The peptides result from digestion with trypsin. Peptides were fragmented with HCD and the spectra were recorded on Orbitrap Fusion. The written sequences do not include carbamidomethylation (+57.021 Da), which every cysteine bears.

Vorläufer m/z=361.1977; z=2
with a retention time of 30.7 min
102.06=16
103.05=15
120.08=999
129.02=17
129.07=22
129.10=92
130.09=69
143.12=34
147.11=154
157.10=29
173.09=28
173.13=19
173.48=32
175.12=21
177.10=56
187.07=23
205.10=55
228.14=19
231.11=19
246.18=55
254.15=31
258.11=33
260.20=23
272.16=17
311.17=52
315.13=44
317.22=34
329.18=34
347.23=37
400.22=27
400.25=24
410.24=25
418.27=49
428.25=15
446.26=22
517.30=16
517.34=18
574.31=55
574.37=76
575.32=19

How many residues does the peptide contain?
Peptide length = 7 residues.

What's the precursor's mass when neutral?
720.381 Da [(m/z − 1.00728) × 2].

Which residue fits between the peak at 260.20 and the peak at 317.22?
That is a gap of 57.02, so it matches glycine (G) (residue mass 57.02).

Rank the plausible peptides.
#1 FGAEGIK, probability 99%

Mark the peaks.
102.06 = E immonium | 120.08 = F immonium | 129.07 = internal-GA | 129.10 = y1-H2O | 130.09 = y1-NH3 | 147.11 = y1 | 177.10 = a2 | 187.07 = internal-EG | 205.10 = b2 | 258.11 = internal-GAE | 260.20 = y2 | 315.13 = internal-GAEG | 317.22 = y3 | 428.25 = y4-H2O | 446.26 = y4 | 517.30 = y5
Probable co-eluting peptide: FGVATVK/2 at m/z 361.22, with 246.18 = y2 | 347.23 = y3 | 418.27 = y4 | 517.34 = y5 | 575.32 = b6